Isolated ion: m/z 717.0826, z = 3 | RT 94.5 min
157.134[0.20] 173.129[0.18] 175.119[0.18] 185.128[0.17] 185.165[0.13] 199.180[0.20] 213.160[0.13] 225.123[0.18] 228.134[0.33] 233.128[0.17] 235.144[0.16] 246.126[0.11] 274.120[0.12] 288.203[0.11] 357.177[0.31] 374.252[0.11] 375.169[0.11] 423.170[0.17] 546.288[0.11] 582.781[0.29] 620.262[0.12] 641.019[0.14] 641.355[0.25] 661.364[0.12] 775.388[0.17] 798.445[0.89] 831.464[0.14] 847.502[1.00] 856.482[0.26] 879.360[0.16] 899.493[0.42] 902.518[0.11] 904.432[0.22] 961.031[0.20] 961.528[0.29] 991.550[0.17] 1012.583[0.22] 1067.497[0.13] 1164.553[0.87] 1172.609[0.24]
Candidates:
#1 [+42.0106]-SINVPSLGLNKKPTLQLER, 0.60
Observed mass: 2148.226 Da
Interpreted peaks: y15^2 (847.502); b3 (357.177); y7 (856.482); y5-NH3 (641.355); b2-H2O (225.123); y1 (175.119)
Probable co-eluting peptide: VYC[+57.0215]LTPLLGENR (2+, m/z 717.87): b3 (423.170); y7 (798.445); y8 (899.493); y9 (1012.583); y10 (1172.609)

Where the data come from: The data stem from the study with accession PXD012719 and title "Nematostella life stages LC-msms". Biological source: Nematostella vectensis. The proteins underwent trypsin digestion. For these measurements the instrument was Q Exactive and fragmentation was done by HCD.